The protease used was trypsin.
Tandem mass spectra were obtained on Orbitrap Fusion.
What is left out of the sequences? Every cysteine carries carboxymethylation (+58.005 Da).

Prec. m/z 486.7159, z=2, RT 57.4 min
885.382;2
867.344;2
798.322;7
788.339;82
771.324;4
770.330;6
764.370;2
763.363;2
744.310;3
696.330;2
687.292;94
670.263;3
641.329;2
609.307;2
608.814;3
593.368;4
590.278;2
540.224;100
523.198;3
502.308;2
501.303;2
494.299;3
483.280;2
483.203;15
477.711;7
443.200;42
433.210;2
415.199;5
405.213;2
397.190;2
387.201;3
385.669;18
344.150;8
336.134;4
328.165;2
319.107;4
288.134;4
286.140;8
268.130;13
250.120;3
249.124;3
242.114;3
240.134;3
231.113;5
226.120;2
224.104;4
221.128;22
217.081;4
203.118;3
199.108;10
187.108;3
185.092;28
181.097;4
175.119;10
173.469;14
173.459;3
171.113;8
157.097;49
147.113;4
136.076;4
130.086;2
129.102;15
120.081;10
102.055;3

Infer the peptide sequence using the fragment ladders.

A precursor at m/z 486.7159 with charge 2+ means a neutral mass of 971.417 Da.

y ladder from the C-terminus, baseline water + proton = 19.018:
y1 175.119: +156.101 = R
y2 336.134: +161.015 = C(+58.01)
y3 483.203: +147.069 = F
y4 540.224: +57.021 = G
y5 687.292: +147.068 = F
y6 788.339: +101.047 = T
From the final y ion to the whole peptide (MH+): 184.09 = a gap, perhaps P + S

b series, N-terminal residue first, counted from a proton (1.007):
b2 185.092: +184.085 = a gap, perhaps P + S
b3 286.140: +101.048 = T
b4 433.210: +147.070 = F

These singly charged ions give only part of the sequence: <184.085>TFGFCR.

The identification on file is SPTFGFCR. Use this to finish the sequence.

184.085: SP, 184.085 by calculation
Whole peptide: calculated 971.417 Da, measured 971.417.

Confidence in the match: very strong
Annotated peaks:
120.081: imm(F)
157.097: a2
171.113: internal PT-CO
175.119: y1
181.097: internal PT-H2O
185.092: b2
199.108: internal PT
221.128: internal TF-CO
231.113: internal TF-H2O
249.124: internal TF
268.130: b3-H2O
286.140: b3
319.107: y2-NH3
336.134: y2
344.150: y5^2
385.669: y6-H2O^2
405.213: a4
415.199: b4-H2O
433.210: b4
443.200: y7^2
477.711: prec-H2O^2
483.203: y3
523.198: y4-NH3
540.224: y4
670.263: y5-NH3
687.292: y5
770.330: y6-H2O
788.339: y6